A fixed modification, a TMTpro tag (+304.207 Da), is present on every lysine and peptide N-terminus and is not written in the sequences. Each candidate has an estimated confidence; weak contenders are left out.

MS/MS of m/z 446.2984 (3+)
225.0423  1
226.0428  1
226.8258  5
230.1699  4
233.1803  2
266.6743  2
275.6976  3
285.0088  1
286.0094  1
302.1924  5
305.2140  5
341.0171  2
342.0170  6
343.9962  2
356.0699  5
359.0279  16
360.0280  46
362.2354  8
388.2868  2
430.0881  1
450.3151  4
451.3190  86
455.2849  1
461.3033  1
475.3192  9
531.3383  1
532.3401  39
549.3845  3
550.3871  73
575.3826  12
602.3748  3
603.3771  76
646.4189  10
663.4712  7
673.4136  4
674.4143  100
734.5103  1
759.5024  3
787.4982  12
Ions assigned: 275.6976 = y2++, 305.2140 = tag ion, 362.2354 = b1+, 451.3190 = y1+, 475.3192 = b2+, 532.3401 = b3+, 550.3871 = y2+, 575.3826 = a4+, 603.3771 = b4+, 646.4189 = a5+, 663.4712 = y3+, 674.4143 = b5+, 734.5103 = y4+, 759.5024 = a6+, 787.4982 = b6+
Proposed peptide: GIGAAIVK [0.95]
Calculated mass: 1335.8735 Da
Precursor error: -0.1 ppm
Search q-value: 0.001
Stretches of unproven order: none

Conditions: organism=Bdellovibrio bacteriovorus HD100. Protein digestion was performed with trypsin. Instrument for these spectra: Orbitrap Fusion Lumos.